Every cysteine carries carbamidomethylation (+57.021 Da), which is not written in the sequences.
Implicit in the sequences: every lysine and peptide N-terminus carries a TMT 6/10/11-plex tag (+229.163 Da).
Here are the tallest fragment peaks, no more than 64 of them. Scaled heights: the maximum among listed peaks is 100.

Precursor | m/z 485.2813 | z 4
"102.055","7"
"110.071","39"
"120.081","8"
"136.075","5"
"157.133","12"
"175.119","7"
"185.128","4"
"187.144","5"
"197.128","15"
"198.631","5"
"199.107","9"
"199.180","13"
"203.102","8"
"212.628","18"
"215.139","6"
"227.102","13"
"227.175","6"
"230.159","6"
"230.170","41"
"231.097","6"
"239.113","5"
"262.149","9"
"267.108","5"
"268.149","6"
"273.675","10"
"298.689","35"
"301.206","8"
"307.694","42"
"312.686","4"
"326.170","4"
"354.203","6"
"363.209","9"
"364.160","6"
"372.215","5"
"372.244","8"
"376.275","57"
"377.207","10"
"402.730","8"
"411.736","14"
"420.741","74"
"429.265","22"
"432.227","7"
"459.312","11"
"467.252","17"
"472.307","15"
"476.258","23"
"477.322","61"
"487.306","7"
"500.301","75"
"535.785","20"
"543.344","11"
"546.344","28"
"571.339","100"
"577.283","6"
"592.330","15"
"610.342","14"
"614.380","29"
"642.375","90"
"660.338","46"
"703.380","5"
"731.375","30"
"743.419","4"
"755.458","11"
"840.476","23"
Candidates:
1. AAGAAAIITEPEHTK - 0.99
Molecular formula: C80[13C]8H146N20[15N]2O26
Calculated monoisotopic mass: 1937.0988 Da
Precursor error: -1.4 ppm
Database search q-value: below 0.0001
Protein: Protein RCC2 (Rcc2, Q8BK67)
Location: 76-90
Taxon: Mus musculus
Measured neutral mass: 1937.096 Da
Stretches of unproven order: T9-E10
Fragment matches: 102.06 (Imm-E), 110.07 (Imm-H), 157.13 (internal AI-CO), 185.13 (internal AI), 187.14 (internal IT-CO), 197.13 (internal IT-H2O), 199.11 (internal EP-CO), 199.18 (internal II-CO), 203.10 (internal TE-CO), 215.14 (internal IT), 227.10 (internal EP), 227.18 (internal II), 230.16 (y2-H2O 2+), 230.17 (whole tag), 231.10 (internal TE), 239.11 (internal HT), 267.11 (internal EH), 298.69 (y3-H2O 2+), 301.21 (b1), 307.69 (y3 2+), 363.21 (y4-H2O 2+), 364.16 (internal PEH), 372.22 (y4 2+), 372.24 (b2), 376.28 (y1), 411.74 (y5-H2O 2+), 420.74 (y5 2+), 429.27 (b3), 459.31 (y2-H2O), 472.31 (a4), 476.26 (y6-H2O 2+), 477.32 (y2), 500.30 (b4), 535.79 (y7 2+), 543.34 (a5), 571.34 (b5), 592.33 (y8 2+), 614.38 (y3), 642.38 (b6), 743.42 (y4), 755.46 (b7), 840.48 (y5)

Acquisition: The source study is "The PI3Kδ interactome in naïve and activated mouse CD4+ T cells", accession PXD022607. Derived from Mus musculus. Sample conditions: material: CD4+ T cell blasts; extract: streptavidin affinity purification; mixed: p110δ-AviTag vs control pull-down, unstimulated vs TCR-stimulated. The digestion used trypsin. Fragment spectra were generated by HCD and measured on Q Exactive Plus.